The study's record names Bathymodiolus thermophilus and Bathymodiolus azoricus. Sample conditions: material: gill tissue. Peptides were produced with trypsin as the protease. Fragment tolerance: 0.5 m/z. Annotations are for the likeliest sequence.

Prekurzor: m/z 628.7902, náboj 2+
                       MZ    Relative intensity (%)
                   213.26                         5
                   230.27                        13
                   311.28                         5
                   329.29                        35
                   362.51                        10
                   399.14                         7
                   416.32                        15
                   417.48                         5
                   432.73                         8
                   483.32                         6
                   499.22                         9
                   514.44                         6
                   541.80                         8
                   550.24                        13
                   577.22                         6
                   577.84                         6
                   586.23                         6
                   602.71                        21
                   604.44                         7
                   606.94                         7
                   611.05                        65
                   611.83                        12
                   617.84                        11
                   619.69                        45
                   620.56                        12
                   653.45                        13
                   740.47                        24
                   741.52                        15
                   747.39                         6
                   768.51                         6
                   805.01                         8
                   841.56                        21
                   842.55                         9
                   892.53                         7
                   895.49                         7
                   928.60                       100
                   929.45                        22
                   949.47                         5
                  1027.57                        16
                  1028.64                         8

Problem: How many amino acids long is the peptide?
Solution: Length: 12 residues.

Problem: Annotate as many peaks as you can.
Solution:
ion	m/z
y6	653.45
y7 +S	740.47
y8 +T	841.56
y9 +S	928.60
y10 +V	1027.57
y10²⁺	514.44
b2 +ND	230.27
b3 +V	329.29
b4 +S	416.32
b6 +TS	604.44
b8 +YQ	895.49
b2-NH3	213.26
b3-H2O	311.28
b4-NH3	399.14
b5-H2O	499.22
b6-H2O	586.23
b9-NH3	949.47
precursor-H2O²⁺	619.69
b4 13C	417.48
y7 13C	741.52
y8 13C	842.55
y9 13C	929.45
y10 13C	1028.64

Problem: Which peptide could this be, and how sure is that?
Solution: NDVSTSYQAGSK
Est. probability: 99%

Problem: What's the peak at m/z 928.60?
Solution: The peak at m/z 928.60 is assigned to y9, which represents the last 9 residues (STSYQAGSK), charge 1+.

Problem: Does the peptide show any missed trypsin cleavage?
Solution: Zero missed sites.